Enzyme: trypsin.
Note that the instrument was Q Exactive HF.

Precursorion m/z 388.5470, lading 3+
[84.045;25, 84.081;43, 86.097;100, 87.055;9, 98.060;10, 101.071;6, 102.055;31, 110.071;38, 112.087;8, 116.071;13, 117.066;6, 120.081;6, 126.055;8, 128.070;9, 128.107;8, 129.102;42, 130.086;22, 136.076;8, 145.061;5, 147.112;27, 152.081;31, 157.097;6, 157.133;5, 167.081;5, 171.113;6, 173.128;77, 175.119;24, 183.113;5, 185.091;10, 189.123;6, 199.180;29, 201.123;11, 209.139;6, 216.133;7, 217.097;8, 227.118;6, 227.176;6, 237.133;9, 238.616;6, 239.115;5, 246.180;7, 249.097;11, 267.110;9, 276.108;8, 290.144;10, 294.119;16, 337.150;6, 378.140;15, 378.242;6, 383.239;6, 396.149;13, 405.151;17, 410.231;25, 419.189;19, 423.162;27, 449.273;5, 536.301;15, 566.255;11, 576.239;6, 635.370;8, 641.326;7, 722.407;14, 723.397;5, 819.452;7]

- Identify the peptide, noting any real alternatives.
  SLGSPSVSSSKK
Probability: 0.99

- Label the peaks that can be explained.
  {"immonium L/I": 86.097, "a2": 173.128, "immonium K-NH3": 84.081, "y1-H2O": 129.102, "y1": 147.112, "y8(2+)": 410.231, "y1-NH3": 130.086, "y5": 536.301, "y7": 722.407, "b2": 201.123, "y6": 635.370, "y8": 819.452, "y4-H2O(2+)": 216.133, "y4": 449.273, "b2-H2O": 183.113}

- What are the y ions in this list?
  y1, y4, y5, y6, y7 and y8.

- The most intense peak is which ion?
  m/z 86.097 is assigned as immonium L/I, that is, the immonium ion of leucine or isoleucine.